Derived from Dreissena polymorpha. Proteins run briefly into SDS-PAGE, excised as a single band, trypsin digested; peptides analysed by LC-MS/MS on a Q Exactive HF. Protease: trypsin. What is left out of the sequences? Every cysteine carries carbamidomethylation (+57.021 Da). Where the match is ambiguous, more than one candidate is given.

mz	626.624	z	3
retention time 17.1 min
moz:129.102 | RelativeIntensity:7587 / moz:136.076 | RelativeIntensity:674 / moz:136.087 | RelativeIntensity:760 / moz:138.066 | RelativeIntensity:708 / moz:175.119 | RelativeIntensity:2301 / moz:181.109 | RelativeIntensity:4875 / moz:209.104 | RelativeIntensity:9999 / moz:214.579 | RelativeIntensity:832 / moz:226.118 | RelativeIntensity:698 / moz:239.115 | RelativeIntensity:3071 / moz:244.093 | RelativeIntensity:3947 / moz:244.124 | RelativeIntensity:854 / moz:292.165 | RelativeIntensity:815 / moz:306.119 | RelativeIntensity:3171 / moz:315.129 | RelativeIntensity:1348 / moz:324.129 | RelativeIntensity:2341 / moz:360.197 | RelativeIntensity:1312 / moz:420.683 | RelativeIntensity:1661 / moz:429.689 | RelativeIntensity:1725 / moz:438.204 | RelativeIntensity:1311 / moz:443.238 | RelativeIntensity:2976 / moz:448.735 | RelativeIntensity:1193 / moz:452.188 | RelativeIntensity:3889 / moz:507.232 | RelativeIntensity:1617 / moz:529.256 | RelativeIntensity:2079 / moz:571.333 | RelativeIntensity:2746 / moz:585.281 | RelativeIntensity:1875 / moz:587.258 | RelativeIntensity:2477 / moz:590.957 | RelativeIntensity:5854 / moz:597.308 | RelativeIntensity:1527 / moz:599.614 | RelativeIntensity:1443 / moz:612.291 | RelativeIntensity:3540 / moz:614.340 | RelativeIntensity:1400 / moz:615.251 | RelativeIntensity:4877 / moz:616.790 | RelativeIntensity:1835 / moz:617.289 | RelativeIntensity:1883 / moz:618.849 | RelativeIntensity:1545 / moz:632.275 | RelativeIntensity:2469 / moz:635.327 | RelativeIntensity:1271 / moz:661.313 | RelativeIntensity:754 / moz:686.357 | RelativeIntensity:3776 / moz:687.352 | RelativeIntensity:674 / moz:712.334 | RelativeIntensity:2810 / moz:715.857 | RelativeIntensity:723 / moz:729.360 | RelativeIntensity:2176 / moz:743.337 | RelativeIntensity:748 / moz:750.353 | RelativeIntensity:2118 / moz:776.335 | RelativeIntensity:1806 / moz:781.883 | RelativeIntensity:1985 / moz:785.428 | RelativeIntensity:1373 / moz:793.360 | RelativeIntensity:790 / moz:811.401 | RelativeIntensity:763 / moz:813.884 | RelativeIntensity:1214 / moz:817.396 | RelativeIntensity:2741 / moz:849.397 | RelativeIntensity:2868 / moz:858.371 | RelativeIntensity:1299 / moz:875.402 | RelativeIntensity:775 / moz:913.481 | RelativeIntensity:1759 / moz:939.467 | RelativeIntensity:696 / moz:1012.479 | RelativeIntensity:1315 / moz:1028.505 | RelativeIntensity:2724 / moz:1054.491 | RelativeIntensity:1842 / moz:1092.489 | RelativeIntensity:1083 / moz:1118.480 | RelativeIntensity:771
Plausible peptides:
1. HADQYKDQVDK[+43.0058]M[+15.9949]NAR 75%
Peak assignments: Imm-Y at 136.076; y1 at 175.119; a2 at 181.109; b2 at 209.104; b3-H2O at 306.119; int ADQ at 315.129; b3 at 324.129; y3 at 360.197; b7-H2O 2+ at 420.683; b7 2+ at 429.689; y7-NH3 2+ at 438.204; y4-CH4SO at 443.238; b4 at 452.188; y4 at 507.232; a5 at 587.258; y5-CH4SO at 614.340; b5 at 615.251; y5-NH3 at 661.313; y6-CH4SO at 729.360; y6-NH3 at 776.335; y6 at 793.360; b7 at 858.371; y7-NH3 at 875.402; y9-NH3 at 1118.480